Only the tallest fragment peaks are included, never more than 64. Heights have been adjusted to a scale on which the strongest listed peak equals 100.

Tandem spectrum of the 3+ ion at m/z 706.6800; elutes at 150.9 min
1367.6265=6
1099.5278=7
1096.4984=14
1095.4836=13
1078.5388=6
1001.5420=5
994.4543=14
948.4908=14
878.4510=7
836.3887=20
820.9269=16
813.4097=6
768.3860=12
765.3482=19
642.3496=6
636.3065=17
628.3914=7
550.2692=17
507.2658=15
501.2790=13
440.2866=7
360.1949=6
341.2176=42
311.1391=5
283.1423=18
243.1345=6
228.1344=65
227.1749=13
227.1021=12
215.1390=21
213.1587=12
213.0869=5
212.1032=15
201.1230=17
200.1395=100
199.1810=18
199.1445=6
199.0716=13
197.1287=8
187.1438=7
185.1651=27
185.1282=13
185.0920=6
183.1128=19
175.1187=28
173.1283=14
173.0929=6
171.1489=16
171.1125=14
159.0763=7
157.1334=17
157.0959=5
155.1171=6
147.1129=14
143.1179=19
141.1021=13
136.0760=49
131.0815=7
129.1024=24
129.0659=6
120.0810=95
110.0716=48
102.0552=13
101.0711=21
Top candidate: NIIVFYGSQTGTAEEFANR isolated at M+1
Match confidence: 80%
Other contenders: NIIVFYGSQ[Deamidated]TGTAEEFANR 10%
A deamidated peptide is hard to tell from a heavier isotope of the unmodified one.
From protein: NADPH--cytochrome P450 reductase (POR, P16435); Observed mass: 2117.018 Da (M+1 peak)
Explained peaks for the leading candidate: 101.07: immonium Q | 102.06: immonium E | 120.08: immonium F | 131.08: TG-CO internal | 136.08: immonium Y | 159.08: TG internal | 173.09: TA internal | 175.12: y1+ | 185.17: IV-CO internal | 199.18: II-CO internal | 200.14: a2+ | 213.16: IV internal | 227.17: II internal | 228.13: b2+ | 283.14: FY-CO internal | 311.14: FY internal | 341.22: b3+ | 360.19: y3+ | 440.29: b4+ | 507.27: y4+ | 636.31: y5+ | 765.35: y6+ | 836.39: y7+ | 994.45: y9+ | 1367.63: y13+

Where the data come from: The biological material was derived from Homo sapiens. Protease for the digest: trypsin. Fragmentation used: HCD.